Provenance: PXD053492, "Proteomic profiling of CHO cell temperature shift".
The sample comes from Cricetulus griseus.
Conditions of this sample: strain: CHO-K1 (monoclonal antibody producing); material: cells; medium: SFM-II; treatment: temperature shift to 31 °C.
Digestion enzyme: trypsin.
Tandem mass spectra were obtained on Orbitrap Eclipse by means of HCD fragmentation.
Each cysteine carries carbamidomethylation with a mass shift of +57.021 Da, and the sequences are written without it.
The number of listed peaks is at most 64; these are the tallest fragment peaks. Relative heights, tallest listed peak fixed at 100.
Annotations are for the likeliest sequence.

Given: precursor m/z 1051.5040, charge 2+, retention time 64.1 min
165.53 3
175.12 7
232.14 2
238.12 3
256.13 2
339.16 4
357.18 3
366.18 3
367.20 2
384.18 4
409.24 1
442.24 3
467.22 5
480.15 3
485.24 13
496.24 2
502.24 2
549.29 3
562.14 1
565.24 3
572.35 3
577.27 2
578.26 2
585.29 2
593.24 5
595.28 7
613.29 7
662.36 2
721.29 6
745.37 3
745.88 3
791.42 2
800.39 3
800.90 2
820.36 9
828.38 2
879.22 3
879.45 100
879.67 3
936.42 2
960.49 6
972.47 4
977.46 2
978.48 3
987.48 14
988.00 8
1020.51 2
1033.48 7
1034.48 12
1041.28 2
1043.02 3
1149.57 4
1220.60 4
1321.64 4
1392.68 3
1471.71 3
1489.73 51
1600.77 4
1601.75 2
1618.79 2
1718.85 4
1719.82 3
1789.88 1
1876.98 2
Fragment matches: 238.12 APS-H2O internal, 256.13 APS internal, 357.18 PSAT internal, 366.18 b5-H2O, 384.18 b5, 467.22 b6-H2O, 485.24 b6, 549.29 y5, 595.28 b7-H2O, 613.29 b7, 662.36 y6, 745.37 y14^2, 745.88 y14^2 M+1, 791.42 y7, 800.39 y15-H2O^2, 800.90 y15-NH3^2, 978.48 y19-H2O^2, 987.48 y19^2, 1020.51 y9, 1043.02 prec-NH3^2, 1149.57 y10, 1220.60 y11, 1321.64 y12, 1392.68 y13, 1471.71 y14-H2O, 1489.73 y14, 1600.77 y15-NH3, 1718.85 y16, 1789.88 y17
Best hit: GAPSATQPATAETQEISDTVK
Probability correct: 90%
Next best: none close
Modifications: none
Precursor mass error: -11.4 ppm
Explained intensity: 43%
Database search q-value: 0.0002
Source protein: Cystatin-B (Cstb, G3IKQ6)
Residues: 4-24
Taxon: Cricetulus griseus
Precursor neutral mass: 2100.993 Da
Order taken from the database: G1-A2, P3-S4, T13-Q14, S17-K21